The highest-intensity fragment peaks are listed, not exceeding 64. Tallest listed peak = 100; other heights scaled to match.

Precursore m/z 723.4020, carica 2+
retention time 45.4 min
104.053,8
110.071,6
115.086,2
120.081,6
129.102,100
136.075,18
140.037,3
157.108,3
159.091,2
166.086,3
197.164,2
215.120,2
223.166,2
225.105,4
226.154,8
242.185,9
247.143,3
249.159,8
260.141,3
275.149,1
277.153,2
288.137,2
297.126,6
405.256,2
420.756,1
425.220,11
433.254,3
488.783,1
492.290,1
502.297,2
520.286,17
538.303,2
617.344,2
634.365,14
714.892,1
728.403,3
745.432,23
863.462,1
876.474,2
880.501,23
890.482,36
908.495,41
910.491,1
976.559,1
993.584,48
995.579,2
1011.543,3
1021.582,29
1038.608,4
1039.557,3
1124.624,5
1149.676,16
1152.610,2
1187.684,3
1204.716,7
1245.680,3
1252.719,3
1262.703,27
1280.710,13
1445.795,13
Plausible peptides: {"RYLSPKYIKMF": 0.99}
Modifications: none
Calculated mass: 1444.7901 Da
Precursor mass error: -0.4 ppm
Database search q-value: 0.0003
Protein: Eukaryotic initiation factor 4A-I (EIF4A1, P60842)
Species: Homo sapiens
Measured neutral mass: 1444.789 Da
Residues whose order the peaks leave open: R1-L3
Explained peaks:
- immonium M, 104.053
- immonium F, 120.081
- immonium Y, 136.075
- y1, 166.086
- int. PK, 226.154
- int. IK, 242.185
- int. YL-CO, 249.159
- int. KM, 260.141
- int. YL, 277.153
- y2, 297.126
- a3, 405.256
- y3, 425.220
- b3, 433.254
- a4, 492.290
- int. PKYI, 502.297
- b4, 520.286
- y4, 538.303
- b5, 617.344
- precursor-NH3^2+, 714.892
- b6-NH3, 728.403
- b6, 745.432
- a7, 880.501
- b7-H2O, 890.482
- b7, 908.495
- a8, 993.584
- b8, 1021.582
- b9, 1149.676
- a10, 1252.719
- b10-H2O, 1262.703
- b10, 1280.710
- precursor, 1445.795

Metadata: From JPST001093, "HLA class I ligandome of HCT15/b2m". Source species: Homo sapiens. Immunopeptidomics study profiling the HLA class I ligandome (peptides presented by HLA class I) of the colorectal cancer cell line HCT15 carrying beta-2-microglobulin (HCT15/b2m). HLA class I complexes were immunoprecipitated with the W6/32 antibody and the eluted peptides analysed by LC-MS/MS; a single run is deposited. Digestion enzyme: none used. The instrument used was Q Exactive.